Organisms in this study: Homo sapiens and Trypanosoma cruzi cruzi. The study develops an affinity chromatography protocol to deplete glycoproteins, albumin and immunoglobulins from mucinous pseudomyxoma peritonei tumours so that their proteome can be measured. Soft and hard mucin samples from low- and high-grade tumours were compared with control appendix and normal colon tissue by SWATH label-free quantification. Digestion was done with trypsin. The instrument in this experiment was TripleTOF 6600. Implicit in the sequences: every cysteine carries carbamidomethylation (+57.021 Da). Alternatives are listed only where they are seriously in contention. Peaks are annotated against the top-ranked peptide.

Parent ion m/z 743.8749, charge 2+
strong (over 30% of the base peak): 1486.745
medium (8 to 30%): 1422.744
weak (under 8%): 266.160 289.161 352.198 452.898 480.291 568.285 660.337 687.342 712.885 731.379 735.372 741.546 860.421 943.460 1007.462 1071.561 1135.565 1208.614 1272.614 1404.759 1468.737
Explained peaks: 289.161 y2, 660.337 y5, 731.379 y6, 860.421 y7, 1007.462 y8, 1135.565 y9, 568.285 y9 2+, 1272.614 y10, 687.342 y11 2+, 352.198 b3, 480.291 b4, 943.460 y8-CH4SO, 1071.561 y9-CH4SO, 1208.614 y10-CH4SO, 735.372 precursor-NH3 2+, 1486.745 precursor
Best candidate: LTHKM[Oxidation]EANKENR, confident, 99%
Molecular formula: C60H103N21O21S
Bonds covered: 8 of 11
Observed mass: 1485.735 Da
Order taken from the database: N8-E10, N11-R12